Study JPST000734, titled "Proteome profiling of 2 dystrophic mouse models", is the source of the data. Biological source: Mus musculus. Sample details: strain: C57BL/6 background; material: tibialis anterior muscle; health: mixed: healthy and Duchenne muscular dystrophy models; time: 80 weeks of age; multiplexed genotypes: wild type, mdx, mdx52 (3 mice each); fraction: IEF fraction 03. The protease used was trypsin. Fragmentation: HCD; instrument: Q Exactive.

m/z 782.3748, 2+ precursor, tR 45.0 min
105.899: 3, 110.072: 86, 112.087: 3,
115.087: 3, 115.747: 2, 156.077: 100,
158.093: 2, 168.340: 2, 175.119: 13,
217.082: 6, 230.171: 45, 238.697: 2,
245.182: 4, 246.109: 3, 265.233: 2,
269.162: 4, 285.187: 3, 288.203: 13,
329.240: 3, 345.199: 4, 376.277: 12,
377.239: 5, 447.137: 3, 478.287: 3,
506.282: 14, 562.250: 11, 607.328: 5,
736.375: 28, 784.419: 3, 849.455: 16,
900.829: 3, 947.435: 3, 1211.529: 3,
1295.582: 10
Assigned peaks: H immonium at 110.072; y(1) at 156.077; int SE at 217.082; tag ion at 230.171; y(2) at 269.162; b(1) at 377.239; int SEDD at 447.137; a(2) at 478.287; b(2) at 506.282; b(3) at 607.328; b(4) at 736.375; b(5) at 849.455; b(9) at 1295.582
Proposed peptide: [TMT6plex]-FETEISEDDIH (very strong)
Modified residues: a TMT 6/10/11-plex tag on the N-terminus; Monoisotopic mass: 1562.7303 Da; Precursor mass error: +3.0 ppm; Bonds covered: 7 of 10; Source protein: Titin (Ttn, A2ASS6); Location: 13915-13925; Protein's organism: Mus musculus; Neutral mass: 1562.735 Da; Termini: one end was not made by the enzyme